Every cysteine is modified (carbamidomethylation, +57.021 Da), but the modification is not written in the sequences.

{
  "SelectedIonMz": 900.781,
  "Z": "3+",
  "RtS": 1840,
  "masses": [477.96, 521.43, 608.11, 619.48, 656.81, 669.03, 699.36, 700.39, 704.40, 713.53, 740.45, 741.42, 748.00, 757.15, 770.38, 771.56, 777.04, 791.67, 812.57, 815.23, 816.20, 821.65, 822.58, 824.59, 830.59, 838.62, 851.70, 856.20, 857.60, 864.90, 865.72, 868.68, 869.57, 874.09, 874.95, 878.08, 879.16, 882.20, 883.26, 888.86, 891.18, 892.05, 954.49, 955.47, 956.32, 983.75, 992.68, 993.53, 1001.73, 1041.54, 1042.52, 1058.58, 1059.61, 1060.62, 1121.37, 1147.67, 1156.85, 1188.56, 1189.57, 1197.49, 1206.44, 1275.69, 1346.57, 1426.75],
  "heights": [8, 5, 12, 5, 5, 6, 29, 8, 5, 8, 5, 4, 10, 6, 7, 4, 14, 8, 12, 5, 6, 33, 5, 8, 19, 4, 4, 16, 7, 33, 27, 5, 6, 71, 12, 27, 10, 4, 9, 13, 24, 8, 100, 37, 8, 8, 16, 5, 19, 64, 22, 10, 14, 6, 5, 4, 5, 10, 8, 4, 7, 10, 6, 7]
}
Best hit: EVVHLATGM(+15.99)AETVASFSPSAPAAAVDR, probability 0.99
Molecular formula: C116H186N32O40S; Cleavages seen: 8 of 26; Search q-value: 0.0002; Residues whose order the peaks leave open: E1-A10, E11-V13, S17-P18, P21-R27
Annotation: 954.49 -> y10 or b9 | 874.09 -> y18(2+) or b17(2+) | 1041.54 -> y11 | 864.90 -> b17-H2O(2+) or y18-H2O(2+) | 821.65 -> b16-H2O(2+) | 699.36 -> y7 | 1042.52 -> y11 iso1 | 830.59 -> b16(2+) | 1001.73 -> b20(2+) | 992.68 -> b20-H2O(2+) | 748.00 -> b15-H2O(2+) | 1275.69 -> y13 | 1188.56 -> y12 | 700.39 -> y7 iso1 | 713.53 -> b14(2+) | 1189.57 -> y12 iso1 | 857.60 -> y9 | 770.38 -> y8 | 1346.57 -> y14 | 704.40 -> b14-H2O(2+) | 521.43 -> y11(2+) | 1147.67 -> b24-H2O(2+) | 771.56 -> y8 iso1 | 838.62 -> y17(2+)

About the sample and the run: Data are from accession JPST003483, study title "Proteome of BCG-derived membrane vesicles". organism=Mycobacterium tuberculosis variant bovis BCG. Sample details: strain: BCG; material: membrane vesicles; extract: SDS-PAGE in-gel tryptic digest. The protease used was trypsin. The peptides were measured on LTQ Orbitrap Velos Pro. Fragment tolerance: 0.5 m/z.